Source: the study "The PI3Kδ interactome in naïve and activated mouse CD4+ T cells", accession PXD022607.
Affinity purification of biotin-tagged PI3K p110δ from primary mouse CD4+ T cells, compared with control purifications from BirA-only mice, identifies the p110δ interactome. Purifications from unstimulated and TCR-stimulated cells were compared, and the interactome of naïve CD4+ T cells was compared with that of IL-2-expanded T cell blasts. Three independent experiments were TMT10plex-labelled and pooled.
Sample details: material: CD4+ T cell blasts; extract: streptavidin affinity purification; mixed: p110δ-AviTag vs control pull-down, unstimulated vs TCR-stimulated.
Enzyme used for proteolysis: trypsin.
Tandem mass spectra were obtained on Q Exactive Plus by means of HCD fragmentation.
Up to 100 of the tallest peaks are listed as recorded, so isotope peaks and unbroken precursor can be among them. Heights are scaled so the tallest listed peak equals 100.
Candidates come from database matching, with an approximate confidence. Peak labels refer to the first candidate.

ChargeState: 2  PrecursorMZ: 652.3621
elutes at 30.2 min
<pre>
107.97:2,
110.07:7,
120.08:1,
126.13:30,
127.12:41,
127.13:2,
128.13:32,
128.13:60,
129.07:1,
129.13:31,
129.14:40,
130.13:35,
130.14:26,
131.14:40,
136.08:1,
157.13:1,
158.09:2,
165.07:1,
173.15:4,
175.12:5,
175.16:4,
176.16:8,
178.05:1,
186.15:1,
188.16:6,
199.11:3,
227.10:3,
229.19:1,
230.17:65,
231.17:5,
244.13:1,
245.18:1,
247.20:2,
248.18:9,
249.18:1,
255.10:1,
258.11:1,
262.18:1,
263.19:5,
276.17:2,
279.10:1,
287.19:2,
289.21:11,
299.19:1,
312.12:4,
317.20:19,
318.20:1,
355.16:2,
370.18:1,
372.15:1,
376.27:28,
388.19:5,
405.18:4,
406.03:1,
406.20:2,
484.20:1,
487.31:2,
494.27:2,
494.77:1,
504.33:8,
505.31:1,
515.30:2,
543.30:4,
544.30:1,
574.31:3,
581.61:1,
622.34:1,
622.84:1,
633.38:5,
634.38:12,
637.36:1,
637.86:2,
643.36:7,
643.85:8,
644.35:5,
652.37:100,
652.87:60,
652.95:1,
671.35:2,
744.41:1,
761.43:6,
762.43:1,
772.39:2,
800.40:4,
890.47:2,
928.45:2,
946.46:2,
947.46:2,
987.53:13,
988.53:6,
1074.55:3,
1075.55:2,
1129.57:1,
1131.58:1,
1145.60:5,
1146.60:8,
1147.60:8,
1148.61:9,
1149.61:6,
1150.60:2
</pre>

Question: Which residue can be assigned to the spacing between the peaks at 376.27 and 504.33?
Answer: Observed 128.06, residue mass 128.06, matched to glutamine (Q).

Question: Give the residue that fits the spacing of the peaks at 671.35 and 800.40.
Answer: gap=129.05; residue=glutamate (E); residue mass=129.04

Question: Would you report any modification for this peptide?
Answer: Yes. Modification list: a TMT 6/10/11-plex tag on the N-terminus and a TMT 6/10/11-plex tag on K7.

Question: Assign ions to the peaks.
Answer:
- tag reporter, 126.13
- tag reporter, 127.12
- tag reporter, 127.13
- tag reporter, 128.13
- tag reporter, 128.13
- tag reporter, 129.13
- tag reporter, 129.14
- tag reporter, 130.13
- tag reporter, 130.14
- tag reporter, 131.14
- whole tag, 230.17
- whole tag 13C, 231.17
- a_1, 289.21
- b_1, 317.20
- b_1 13C, 318.20
- internal-PEQ, 355.16
- y_1, 376.27
- internal-PEQE, 484.20
- y_2-NH3, 487.31
- y_6++, 494.27
- y_6++ 13C, 494.77
- y_2, 504.33
- a_3, 515.30
- b_3, 543.30
- b_3 13C, 544.30
- y_3, 633.38
- prec-H2O++, 643.36
- prec-NH3++, 643.85
- prec-NH3++ 13C, 644.35
- prec++, 652.37
- prec++ 13C, 652.87
- b_4, 671.35
- y_4-NH3, 744.41
- y_4, 761.43
- y_4 13C, 762.43
- b_5, 800.40
- y_5, 890.47
- b_6, 928.45
- y_6, 987.53
- y_6 13C, 988.53

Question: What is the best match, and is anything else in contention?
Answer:
#1 [TMT6plex]-SPEQEQK[TMT6plex] | firm, 99%

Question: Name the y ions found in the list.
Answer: y1, y2, y3, y4, y5 and y6.